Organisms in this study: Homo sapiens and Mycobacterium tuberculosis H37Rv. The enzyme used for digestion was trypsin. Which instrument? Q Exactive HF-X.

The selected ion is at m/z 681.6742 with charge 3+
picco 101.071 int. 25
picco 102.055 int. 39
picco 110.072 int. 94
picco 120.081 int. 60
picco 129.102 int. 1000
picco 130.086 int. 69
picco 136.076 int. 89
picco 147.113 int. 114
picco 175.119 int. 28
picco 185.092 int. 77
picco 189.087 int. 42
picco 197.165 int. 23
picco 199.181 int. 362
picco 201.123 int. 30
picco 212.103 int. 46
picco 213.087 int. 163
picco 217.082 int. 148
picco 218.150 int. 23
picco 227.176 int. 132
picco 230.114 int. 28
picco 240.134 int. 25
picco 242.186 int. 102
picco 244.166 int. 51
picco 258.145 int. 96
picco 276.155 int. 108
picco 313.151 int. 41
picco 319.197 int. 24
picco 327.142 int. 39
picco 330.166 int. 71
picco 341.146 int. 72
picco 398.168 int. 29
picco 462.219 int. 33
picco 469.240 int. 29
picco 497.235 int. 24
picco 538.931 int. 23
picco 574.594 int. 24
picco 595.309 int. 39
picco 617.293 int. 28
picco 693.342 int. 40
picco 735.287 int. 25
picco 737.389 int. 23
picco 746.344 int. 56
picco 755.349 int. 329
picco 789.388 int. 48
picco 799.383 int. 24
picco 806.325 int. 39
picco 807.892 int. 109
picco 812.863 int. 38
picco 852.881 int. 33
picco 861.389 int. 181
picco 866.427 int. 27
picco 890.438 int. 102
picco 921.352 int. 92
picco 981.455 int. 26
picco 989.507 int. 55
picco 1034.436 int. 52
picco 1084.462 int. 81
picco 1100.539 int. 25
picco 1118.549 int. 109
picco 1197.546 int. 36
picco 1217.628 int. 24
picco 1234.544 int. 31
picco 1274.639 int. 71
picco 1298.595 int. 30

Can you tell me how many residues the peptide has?
The peptide is 19 residues long.

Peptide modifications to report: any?
Modifications to report: none.

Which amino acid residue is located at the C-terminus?
That is lysine (K).

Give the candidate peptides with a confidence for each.
1. LLSDPDQGVEVTGHFETAK | 99%

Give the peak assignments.
| m/z | ion |
|---|---|
| 101.071 | Q immonium |
| 102.055 | E immonium |
| 110.072 | H immonium |
| 120.081 | F immonium |
| 129.102 | y1-H2O |
| 130.086 | y1-NH3 |
| 147.113 | y1 |
| 199.181 | a2 |
| 201.123 | y2-NH3 |
| 218.150 | y2 |
| 227.176 | b2 |
| 240.134 | internal VTG-H2O |
| 258.145 | internal VTG |
| 319.197 | y3 |
| 330.166 | internal EVT |
| 341.146 | internal PDQ |
| 398.168 | internal PDQG |
| 497.235 | internal PDQGV |
| 595.309 | y5 |
| 693.342 | y13-NH3++ |
| 789.388 | y7 |
| 799.383 | y15-NH3++ |
| 807.892 | y15++ |
| 890.438 | y8 |
| 989.507 | y9 |
| 1100.539 | y10-H2O |
| 1118.549 | y10 |
| 1217.628 | y11 |
| 1274.639 | y12 |

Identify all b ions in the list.
b2.

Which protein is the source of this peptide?
Inter-alpha-trypsin inhibitor heavy chain H4 (ITIH4, Q3T052, Bos taurus), residues 745 to 763.

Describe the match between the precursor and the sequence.
Taking 681.6725 as the calculated m/z, the error equals +2.5 ppm.